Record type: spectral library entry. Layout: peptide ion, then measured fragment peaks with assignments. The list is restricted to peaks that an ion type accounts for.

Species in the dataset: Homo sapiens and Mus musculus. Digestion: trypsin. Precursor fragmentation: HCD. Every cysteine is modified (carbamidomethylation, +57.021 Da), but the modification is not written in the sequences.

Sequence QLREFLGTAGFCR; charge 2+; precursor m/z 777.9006
101.071 9 a1
102.056 9 E immonium
112.087 8 R-NH3 immonium
120.081 25 F immonium
133.043 11 C(cam) immonium
158.093 7 y1-NH3
175.119 29 y1
214.155 10 a2
225.123 5 b2-NH3
242.150 6 b2
318.123 17 y2-NH3
398.250 7 b3
522.216 4 y4-NH3
527.296 5 b4
528.291 4 b10-H2O++
539.238 6 y4
610.275 8 y5
657.332 6 y11++
711.327 5 y6
768.345 24 y7
768.892 77 p-H2O++
769.388 100 p-NH3++
787.445 5 b6
881.429 15 y8
1016.556 4 b9
1028.499 12 y9
1073.576 7 b10
1157.542 12 y10
1220.647 7 b11
1221.647 7 b11 isotope
1296.619 5 y11-NH3
P(correct): 99%

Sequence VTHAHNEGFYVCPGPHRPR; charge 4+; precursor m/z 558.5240
102.056 17 E immonium
110.072 61 H immonium
120.081 61 F immonium
133.043 17 C(cam) immonium
136.076 100 Y immonium
155.081 11 PG internal
173.128 39 a2
175.119 21 y1
181.109 11 HA-CO internal
201.123 24 b2
209.104 30 HA internal
239.115 19 TH internal
258.090 17 CP internal
272.170 13 y2
310.149 12 THA internal
330.665 20 b6++
395.184 17 b7++
408.733 51 y7++
423.694 22 b8++
480.237 13 y8-NH3++
488.749 73 y8++
497.229 11 b9++
538.284 76 y9++
608.292 15 y15+++
619.815 82 y10++
631.969 9 y16+++
632.304 14 y16+++ isotope
677.652 24 y17+++
693.347 34 y11++
711.338 22 y18+++
721.860 69 y12++
777.874 10 y13-NH3++
786.381 24 y13++
799.438 18 y7-NH3
816.449 11 y7
843.402 20 y14++
843.907 23 y14++ isotope
846.381 14 b8
911.930 20 y15++
947.449 18 y16++
P(correct): 99%

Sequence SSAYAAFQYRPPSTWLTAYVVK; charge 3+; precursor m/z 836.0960
101.071 6 Q immonium
120.081 43 F immonium
129.102 24 y1-H2O
130.086 12 y1-NH3
136.076 100 Y immonium
147.077 5 a2
147.113 24 y1
157.061 21 b2-H2O
159.092 13 W immonium
173.092 3 TA internal
175.072 12 b2
207.113 24 AY-CO internal
215.140 3 LT internal
228.098 53 b3-H2O
235.108 27 AY internal
246.108 24 b3
246.181 28 y2
276.134 5 FQ internal
282.144 4 PPS internal
306.145 13 AYA internal
345.251 14 y3
375.164 6 STW internal
381.177 6 a4
409.171 4 b4
462.197 6 b5-H2O
508.312 6 y4
533.238 5 b6-H2O
680.392 4 y6
759.429 5 y13++
840.957 6 y14++
896.477 4 y15-NH3++
904.979 5 y15++
978.521 18 y16++
1014.037 22 y17++
1014.546 32 y17++ isotope
1131.089 12 y19++
1361.745 5 y12
1362.742 5 y12 isotope
2010.059 4 y17-NH3
P(correct): 99%

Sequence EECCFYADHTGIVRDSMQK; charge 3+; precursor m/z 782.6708
102.055 17 a1
110.072 21 H immonium
120.081 15 F immonium
129.103 6 y1-H2O
130.087 19 y1-NH3
133.043 100 C(cam) immonium
136.076 11 Y immonium
147.113 6 y1
231.098 51 a2
235.107 5 YA internal
239.114 6 HT internal
241.082 36 b2-H2O
253.093 9 DH internal
259.092 25 b2
275.171 30 y2
280.111 17 CF-CO internal
293.074 7 CC-CO internal
308.106 11 CF internal
321.069 24 CC internal
324.130 7 ADH internal
401.112 58 b3-H2O
419.122 13 b3
468.136 16 CCF internal
493.244 16 y4
517.278 5 y9++
561.144 12 b4-H2O
567.799 9 y10++
608.268 5 y5
627.326 16 y11-H2O++
636.330 42 y11++
684.837 6 y12-H2O++
693.843 24 y12++
696.640 15 y17+++
720.359 12 y13-H2O++
729.361 53 y13++
764.371 11 y6
776.666 14 p-H2O+++
801.888 13 y14-H2O++
802.389 14 y14-H2O++ isotope
810.893 73 y14++
863.438 13 y7
875.422 10 y15-H2O++
884.428 50 y15++
955.446 6 y16-H2O++
955.932 10 y16-NH3++
964.443 34 y16++
976.523 5 y8
1027.423 5 b17-H2O++
1033.546 36 y9
1035.948 7 y17-NH3++
1044.461 23 y17++
1134.595 31 y10
1271.657 11 y11
1386.682 7 y12
1457.720 5 y13
P(correct): 99%

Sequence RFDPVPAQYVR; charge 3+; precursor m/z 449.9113
112.087 17 R-NH3 immonium
120.081 42 F immonium
136.075 12 Y immonium
157.108 10 y1-H2O
175.119 45 y1
257.160 13 y2-NH3
297.156 15 PAQ internal
419.201 100 b3
516.257 76 b4
565.307 16 y4
587.328 15 a5
615.324 12 b5
636.343 55 y5
733.393 86 y6
P(correct): 99%